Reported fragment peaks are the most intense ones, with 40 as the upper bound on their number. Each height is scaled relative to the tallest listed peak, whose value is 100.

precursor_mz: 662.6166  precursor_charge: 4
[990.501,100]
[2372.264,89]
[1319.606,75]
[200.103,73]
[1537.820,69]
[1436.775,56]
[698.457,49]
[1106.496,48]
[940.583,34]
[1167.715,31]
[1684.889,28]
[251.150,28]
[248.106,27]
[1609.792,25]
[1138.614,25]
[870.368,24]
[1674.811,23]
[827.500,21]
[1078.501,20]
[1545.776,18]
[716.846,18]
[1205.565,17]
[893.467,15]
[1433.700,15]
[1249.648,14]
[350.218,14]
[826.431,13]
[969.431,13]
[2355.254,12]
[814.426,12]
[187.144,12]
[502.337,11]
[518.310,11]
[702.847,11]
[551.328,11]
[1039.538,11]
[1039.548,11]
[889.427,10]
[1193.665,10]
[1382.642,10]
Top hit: LHVKPSISTFTLGQVNVH(cam)NPFVR
Confidence: tentative, 40%
Observed mass: 2646.437 Da
Assignments: b2 251.150 | b3 350.218 | y4 518.310 | y6 826.431 | y15^2 893.467 | y8 1039.538 | y9 1138.614 | b11-H2O 1193.665 | y10-NH3 1249.648 | y12 1436.775 | y13 1537.820 | y14 1684.889

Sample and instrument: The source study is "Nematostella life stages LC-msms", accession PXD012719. Organism of origin: Nematostella vectensis. The protease used was trypsin. Mass spectrometer: Q Exactive. The software merged each recognised isotope cluster into one peak at charge 1.